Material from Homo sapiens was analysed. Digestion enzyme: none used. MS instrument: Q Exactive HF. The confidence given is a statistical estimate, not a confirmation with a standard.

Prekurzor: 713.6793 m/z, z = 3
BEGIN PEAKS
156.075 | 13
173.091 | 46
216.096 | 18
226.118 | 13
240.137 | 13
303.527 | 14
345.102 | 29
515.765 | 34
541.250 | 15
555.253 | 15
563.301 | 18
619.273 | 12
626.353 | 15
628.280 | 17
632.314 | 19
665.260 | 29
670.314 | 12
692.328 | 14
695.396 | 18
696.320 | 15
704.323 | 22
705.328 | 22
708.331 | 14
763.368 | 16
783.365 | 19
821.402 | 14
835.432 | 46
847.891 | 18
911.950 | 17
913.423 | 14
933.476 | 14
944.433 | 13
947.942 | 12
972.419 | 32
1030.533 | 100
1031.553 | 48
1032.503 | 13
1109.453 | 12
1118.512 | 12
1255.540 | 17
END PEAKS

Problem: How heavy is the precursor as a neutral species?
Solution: The neutral mass is 2138.016 Da, from (m/z − 1.00728) × 3.

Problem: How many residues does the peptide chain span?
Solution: Number of residues: 20.

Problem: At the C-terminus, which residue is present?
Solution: Glycine, written G.

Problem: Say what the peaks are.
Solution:
y_5 563.301
y_6 692.328
y_7 763.368
y_9 933.476
y_10 1030.533
y_10++ 515.765
y_15++ 783.365
y_16++ 847.891
y_17++ 911.950
b_2 216.096
b_9 972.419
b_10++ 555.253
b_19++ 1032.503
a_9 944.433

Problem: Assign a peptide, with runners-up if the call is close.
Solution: TNTKESSSHHPGIAEFPSRG
Certainty: 99%